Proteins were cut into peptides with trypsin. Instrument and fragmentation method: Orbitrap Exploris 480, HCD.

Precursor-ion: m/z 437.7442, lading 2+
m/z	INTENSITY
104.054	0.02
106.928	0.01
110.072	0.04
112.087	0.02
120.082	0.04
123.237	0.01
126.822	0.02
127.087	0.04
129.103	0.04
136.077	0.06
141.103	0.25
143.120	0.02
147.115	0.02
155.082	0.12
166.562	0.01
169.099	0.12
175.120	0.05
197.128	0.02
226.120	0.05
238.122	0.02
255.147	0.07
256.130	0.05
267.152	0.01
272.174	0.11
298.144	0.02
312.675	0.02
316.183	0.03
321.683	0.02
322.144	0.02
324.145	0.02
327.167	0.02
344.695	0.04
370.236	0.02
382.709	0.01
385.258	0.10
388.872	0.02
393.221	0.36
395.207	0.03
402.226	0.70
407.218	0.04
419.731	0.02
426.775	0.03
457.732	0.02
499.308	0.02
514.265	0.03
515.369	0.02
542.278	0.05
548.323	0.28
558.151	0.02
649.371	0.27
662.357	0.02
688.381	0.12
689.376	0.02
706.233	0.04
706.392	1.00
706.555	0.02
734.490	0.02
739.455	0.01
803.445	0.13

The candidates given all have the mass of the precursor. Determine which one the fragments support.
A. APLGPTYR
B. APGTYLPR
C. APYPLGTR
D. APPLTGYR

B, sequence APGTYLPR. The b and y ions that match come to 5 for A, 11 for B, 5 for C and 6 for D.

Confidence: confident, 99%
Peak identities: y6 at 706.39 | y7++ at 402.23 | y7-H2O++ at 393.22 | y4 at 548.32 | y5 at 649.37 | a2 at 141.10 | y7 at 803.45 | b2 at 169.10 | internal PG at 155.08 | y6-H2O at 688.38 | y2 at 272.17 | y3 at 385.26 | y2-NH3 at 255.15 | imm(Y) at 136.08 | internal PGT at 256.13 | b3 at 226.12 | y1 at 175.12 | internal PG-CO at 127.09 | y6-H2O++ at 344.70 | y5-H2O++ at 316.18 | internal PGT-H2O at 238.12 | internal GTY at 322.14 | b4 at 327.17 | imm(R-NH3) at 112.09